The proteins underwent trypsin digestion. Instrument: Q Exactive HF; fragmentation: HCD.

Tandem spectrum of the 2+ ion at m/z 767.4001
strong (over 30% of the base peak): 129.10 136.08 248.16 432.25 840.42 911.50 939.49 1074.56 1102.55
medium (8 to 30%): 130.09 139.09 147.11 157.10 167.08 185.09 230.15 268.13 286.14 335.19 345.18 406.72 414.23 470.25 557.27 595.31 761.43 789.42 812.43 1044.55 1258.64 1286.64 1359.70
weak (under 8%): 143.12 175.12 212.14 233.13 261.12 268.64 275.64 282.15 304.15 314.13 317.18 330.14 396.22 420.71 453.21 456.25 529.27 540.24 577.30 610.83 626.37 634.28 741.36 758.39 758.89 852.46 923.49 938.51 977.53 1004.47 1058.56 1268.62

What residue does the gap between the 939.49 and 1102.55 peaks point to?
It works out to 163.06, which fits tyrosine (Y) (residue mass 163.06).

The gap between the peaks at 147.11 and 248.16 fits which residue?
Observed 101.05, residue mass 101.05, matched to threonine (T).

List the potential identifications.
SPESRPSVVYPSTK
Est. probability: 99%
Runners-up: n/a

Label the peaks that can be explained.
y1-H2O: 129.10
y1-NH3: 130.09
imm Y: 136.08
y1: 147.11
a2: 157.10
b2-H2O: 167.08
b2: 185.09
y2-H2O: 230.15
internal-YP-CO: 233.13
y2: 248.16
internal-YP: 261.12
a3: 286.14
b3: 314.13
y3-H2O: 317.18
y3: 335.19
y4-H2O: 414.23
b8++: 420.71
y4: 432.25
b9++: 470.25
a5: 529.27
b5-NH3: 540.24
b5: 557.27
y5-H2O: 577.30
y5: 595.31
y11++: 610.83
b7: 741.36
parent-H2O++: 758.39
parent-NH3++: 758.89
a8: 812.43
b8: 840.42
a9: 911.50
b9: 939.49
y9: 977.53
a10: 1074.56
b10: 1102.55
a12: 1258.64
b12-H2O: 1268.62
b12: 1286.64

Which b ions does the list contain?
b2, b3, b5, b7, b8, b9, b10 and b12.

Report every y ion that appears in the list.
y1, y2, y3, y4, y5, y9 and y11.